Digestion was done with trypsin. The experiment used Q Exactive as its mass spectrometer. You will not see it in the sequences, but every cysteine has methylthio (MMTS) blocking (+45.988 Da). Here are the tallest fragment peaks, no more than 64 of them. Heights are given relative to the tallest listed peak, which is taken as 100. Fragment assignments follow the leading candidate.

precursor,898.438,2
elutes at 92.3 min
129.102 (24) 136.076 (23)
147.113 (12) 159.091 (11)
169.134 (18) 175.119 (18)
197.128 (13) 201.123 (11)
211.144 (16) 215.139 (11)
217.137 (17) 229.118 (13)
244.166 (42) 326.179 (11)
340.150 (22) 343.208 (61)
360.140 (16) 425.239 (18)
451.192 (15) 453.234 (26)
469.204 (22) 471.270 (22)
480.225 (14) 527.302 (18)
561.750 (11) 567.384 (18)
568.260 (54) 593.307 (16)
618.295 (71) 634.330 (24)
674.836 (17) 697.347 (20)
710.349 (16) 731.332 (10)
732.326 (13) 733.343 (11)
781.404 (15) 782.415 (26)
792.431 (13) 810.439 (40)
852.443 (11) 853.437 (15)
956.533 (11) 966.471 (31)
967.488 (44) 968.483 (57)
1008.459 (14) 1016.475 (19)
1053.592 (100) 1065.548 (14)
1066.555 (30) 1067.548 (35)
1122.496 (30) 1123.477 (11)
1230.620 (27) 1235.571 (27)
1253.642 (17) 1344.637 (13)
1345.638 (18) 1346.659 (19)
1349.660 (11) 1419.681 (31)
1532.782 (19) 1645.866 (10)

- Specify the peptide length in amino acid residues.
  15 residues in total.

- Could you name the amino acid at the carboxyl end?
  It is arginine (R).

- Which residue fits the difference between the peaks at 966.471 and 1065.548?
  A difference of 99.077 is observed; it matches valine (V), residue mass 99.068.

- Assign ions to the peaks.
  y1 = 175.12; y3 = 343.21; y4 = 471.27; y5 = 634.33; y6 = 781.40; y7 = 852.44; y8 = 966.47; y9 = 1065.55; b3 = 340.15; b4 = 453.23; b5 = 568.26; b6 = 731.33; y3-NH3 = 326.18; a4 = 425.24; Imm-Y = 136.08

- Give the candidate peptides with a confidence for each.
  [Gln->pyro-Glu]-QDLLDYVNAFYQPAR
Match probability: 99%

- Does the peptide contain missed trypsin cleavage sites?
  No, none.

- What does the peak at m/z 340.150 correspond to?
  m/z 340.150 is b3: the first 3 residues (QDL), charge 1+.

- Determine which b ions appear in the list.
  b3, b4, b5 and b6.

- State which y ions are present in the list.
  y1, y3, y4, y5, y6, y7, y8 and y9.